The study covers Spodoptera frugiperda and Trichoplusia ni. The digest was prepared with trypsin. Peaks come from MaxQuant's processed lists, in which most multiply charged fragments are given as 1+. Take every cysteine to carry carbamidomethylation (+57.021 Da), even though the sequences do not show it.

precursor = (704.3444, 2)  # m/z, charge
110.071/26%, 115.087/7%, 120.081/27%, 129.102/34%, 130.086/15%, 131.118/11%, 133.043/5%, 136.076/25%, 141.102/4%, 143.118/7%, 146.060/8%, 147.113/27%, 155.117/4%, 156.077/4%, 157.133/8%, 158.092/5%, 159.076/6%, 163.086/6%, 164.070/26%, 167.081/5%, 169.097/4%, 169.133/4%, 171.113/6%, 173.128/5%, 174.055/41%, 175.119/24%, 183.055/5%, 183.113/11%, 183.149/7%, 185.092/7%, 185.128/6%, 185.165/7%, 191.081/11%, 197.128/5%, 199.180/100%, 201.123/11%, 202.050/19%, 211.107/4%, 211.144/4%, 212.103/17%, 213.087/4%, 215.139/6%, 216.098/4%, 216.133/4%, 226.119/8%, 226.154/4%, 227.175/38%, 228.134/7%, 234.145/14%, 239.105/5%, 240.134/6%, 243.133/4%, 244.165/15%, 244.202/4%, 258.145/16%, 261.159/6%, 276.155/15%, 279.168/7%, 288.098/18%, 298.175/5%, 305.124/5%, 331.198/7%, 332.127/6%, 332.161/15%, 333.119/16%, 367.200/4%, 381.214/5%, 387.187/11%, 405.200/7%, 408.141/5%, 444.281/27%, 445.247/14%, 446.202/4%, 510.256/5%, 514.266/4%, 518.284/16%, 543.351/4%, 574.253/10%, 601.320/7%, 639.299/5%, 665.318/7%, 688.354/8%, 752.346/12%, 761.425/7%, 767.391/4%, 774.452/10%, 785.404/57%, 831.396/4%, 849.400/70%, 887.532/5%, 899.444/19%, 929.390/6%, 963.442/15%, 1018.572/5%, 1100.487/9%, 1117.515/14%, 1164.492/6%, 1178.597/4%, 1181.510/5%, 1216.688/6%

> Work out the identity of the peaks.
[(147.11, "y1"), (276.16, "y2"), (405.20, "y3"), (518.28, "y4"), (665.32, "y5"), (752.35, "y6"), (849.40, "y7"), (963.44, "y8"), (1181.51, "y9"), (227.18, "b2"), (445.25, "b3"), (129.10, "y1-H2O"), (130.09, "y1-NH3"), (258.15, "y2-H2O"), (387.19, "y3-H2O"), (601.32, "y5-CH4SO"), (688.35, "y6-CH4SO"), (785.40, "y7-CH4SO"), (831.40, "y7-H2O"), (899.44, "y8-CH4SO"), (1117.52, "y9-CH4SO"), (1164.49, "y9-NH3"), (199.18, "a2"), (332.13, "internal-PSM(+15.99)"), (446.20, "internal-LW(+31.99)N"), (574.25, "internal-PSM(+15.99)LE")]

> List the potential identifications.
LLW(+31.99)NPSM(+15.99)LEEK
Estimated probability: 90%

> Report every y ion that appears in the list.
y1, y2, y3, y4, y5, y6, y7, y8 and y9.